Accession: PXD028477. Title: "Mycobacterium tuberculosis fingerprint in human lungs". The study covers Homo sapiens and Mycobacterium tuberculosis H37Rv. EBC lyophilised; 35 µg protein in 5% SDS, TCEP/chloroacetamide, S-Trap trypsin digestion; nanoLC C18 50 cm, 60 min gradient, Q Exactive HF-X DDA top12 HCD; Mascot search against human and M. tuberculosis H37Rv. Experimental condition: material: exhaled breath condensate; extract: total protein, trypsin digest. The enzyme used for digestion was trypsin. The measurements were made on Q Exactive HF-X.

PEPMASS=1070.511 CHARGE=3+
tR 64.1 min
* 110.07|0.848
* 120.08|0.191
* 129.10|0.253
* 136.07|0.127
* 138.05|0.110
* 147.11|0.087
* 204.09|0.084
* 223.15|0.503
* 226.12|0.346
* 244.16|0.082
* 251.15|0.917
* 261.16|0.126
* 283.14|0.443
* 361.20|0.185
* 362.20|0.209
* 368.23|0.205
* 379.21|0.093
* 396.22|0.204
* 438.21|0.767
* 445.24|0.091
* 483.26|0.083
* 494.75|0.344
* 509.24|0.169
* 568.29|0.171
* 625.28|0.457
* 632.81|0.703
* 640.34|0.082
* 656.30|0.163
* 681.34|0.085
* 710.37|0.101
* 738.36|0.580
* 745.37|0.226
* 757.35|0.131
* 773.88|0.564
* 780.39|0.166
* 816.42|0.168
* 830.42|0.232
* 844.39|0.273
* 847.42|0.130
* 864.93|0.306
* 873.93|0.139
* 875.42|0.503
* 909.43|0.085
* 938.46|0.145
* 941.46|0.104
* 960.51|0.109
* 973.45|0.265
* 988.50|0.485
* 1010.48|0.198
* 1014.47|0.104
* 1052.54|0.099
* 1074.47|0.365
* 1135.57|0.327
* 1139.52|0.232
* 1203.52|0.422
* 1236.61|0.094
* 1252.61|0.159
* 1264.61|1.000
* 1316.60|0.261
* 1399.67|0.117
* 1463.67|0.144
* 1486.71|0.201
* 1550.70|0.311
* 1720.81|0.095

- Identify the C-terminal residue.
  That is lysine (K).

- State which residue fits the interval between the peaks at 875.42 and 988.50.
  Gap of 113.08 observed, consistent with residue mass 113.08 for leucine or isoleucine (L/I).

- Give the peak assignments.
  147.11  y1
261.16  y2
362.20  y3
509.24  y4
656.30  y5
757.35  y6
844.39  y7
1074.47  y9
1203.52  y10
1316.60  y11
1463.67  y12
1550.70  y13
1720.81  y15
251.15  b2
379.21  b3
625.28  b5
738.36  b6
875.42  b7
438.21  b7 2+
988.50  b8
494.75  b8 2+
1135.57  b9
568.29  b9 2+
1264.61  b10
632.81  b10 2+
681.34  b11 2+
745.37  b12 2+
773.88  b13 2+
830.42  b14 2+
873.93  b15 2+
129.10  y1-H2O
445.24  y4-CH4SO
780.39  y7-CH4SO
909.43  y8-CH4SO
1010.48  y9-CH4SO
1139.52  y10-CH4SO
1252.61  y11-CH4SO
1399.67  y12-CH4SO
1486.71  y13-CH4SO
361.20  b3-H2O
864.93  b15-H2O 2+
938.46  b16-H2O 2+
223.15  a2
710.37  a6
847.42  a7
960.51  a8
1236.61  a10
226.12  int. PQ
283.14  int. PQG
396.22  int. PQGI
483.26  int. PQGIS
110.07  immonium H
120.08  immonium F

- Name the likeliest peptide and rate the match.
  - HLQMDIHIFEPQGISFLETESTFM[+15.9949]TNK (confident)